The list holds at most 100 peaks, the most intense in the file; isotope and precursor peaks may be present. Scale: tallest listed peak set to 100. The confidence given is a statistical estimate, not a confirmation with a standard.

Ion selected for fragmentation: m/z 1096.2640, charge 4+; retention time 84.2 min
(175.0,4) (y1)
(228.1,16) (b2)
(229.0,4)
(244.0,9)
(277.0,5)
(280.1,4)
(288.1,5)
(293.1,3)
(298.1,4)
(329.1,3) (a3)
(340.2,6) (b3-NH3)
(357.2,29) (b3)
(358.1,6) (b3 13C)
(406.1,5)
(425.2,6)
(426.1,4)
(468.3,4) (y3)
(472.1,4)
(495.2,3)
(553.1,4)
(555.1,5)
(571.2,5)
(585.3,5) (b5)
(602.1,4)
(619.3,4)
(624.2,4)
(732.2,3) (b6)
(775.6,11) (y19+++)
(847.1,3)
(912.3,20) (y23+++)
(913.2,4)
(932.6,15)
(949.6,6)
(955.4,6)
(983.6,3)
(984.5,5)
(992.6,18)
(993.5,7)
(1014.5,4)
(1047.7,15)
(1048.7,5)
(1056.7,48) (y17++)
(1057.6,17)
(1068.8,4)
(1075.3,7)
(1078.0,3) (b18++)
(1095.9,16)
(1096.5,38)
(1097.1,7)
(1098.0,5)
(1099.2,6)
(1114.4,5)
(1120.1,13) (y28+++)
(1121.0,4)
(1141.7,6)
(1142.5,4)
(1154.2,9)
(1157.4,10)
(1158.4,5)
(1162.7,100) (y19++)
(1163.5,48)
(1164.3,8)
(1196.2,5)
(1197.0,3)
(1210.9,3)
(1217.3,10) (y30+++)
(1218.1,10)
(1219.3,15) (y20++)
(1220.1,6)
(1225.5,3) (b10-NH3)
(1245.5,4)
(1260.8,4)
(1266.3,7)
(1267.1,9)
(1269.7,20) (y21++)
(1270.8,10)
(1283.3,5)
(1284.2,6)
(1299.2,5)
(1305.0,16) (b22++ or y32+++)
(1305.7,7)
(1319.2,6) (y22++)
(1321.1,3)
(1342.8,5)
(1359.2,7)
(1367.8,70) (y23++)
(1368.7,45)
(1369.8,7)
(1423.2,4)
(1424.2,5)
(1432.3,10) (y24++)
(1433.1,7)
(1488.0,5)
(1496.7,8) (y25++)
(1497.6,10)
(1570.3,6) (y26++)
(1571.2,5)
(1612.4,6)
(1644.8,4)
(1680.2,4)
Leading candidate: LNEIDFYEAFM(+15.99)EEPVTIPDKPNSEEEIVNFVEEHRR via the M+1 peak
Match confidence: 0.60
Other contenders: something else - 0.40
Neutral mass: 4381.027 Da (M+1 peak)

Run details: Derived from Homo sapiens. Cryosections lysed in SDS buffer with sonication, reduced (TCEP), alkylated (IAA), S-Trap trypsin digestion; nano-LC C18 120 min gradient, DIA acquisition on Orbitrap with iRT standards; MaxQuant library-based LFQ. Digestion enzyme: trypsin. Spectra were acquired by HCD fragmentation; the instrument was Orbitrap Fusion Lumos. Fragments were measured at unit resolution, so match them within 0.5 m/z.